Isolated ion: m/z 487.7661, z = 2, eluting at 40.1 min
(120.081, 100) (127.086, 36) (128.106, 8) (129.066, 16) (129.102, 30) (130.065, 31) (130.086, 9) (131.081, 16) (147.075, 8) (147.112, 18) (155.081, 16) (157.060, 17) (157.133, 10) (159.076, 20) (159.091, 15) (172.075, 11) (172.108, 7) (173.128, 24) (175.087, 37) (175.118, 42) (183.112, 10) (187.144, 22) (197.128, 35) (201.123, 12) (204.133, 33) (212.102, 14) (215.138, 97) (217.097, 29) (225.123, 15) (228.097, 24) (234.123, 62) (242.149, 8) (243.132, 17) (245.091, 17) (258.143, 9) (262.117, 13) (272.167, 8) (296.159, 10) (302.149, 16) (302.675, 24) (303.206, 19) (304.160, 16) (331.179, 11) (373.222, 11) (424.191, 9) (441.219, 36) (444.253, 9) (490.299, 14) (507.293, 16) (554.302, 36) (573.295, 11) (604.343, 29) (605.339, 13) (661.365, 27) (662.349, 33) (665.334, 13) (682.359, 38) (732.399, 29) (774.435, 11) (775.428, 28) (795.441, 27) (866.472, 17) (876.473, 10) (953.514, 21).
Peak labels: [(147.112, "y1 +K"), (204.133, "y2 +G"), (507.293, "y5 +GFV"), (604.343, "y6 +P"), (302.675, "y6^2+"), (661.365, "y7 +G"), (732.399, "y8 +A"), (243.132, "b2 +EL"), (129.102, "y1-H2O"), (130.086, "y1-NH3"), (225.123, "b2-H2O"), (296.159, "b3-H2O"), (215.138, "a2"), (212.102, "int GPG"), (242.149, "int LAG"), (302.149, "int PGF"), (120.081, "imm(F)")]
Hits:
1. ELAGPGFVGK (confident)
Molecular formula: C45H71N11O13
Precursor error: -5.8 ppm
Intensity explained: 35%
Bonds covered: 6 of 9
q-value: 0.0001
Protein match: Protein FAM222B (Fam222b, Q6P539)
Position in protein: 397-406
Species: Mus musculus
Observed mass: 973.518 Da
Probable co-eluting peptide: VTLGDTLTR, 2+, precursor 488.27. Ions: y1 175.118, b2 201.123, y4 490.299, y6 662.349, y7 775.428, y8 876.473

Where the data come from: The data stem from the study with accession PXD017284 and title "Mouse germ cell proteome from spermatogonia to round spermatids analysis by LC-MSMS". Species sampled: Mus musculus. Recorded for this sample: material: male germ cells; fraction: fraction 2. The peptides come from proteins digested with trypsin. Fragmentation by HCD; spectra measured on Q Exactive HF.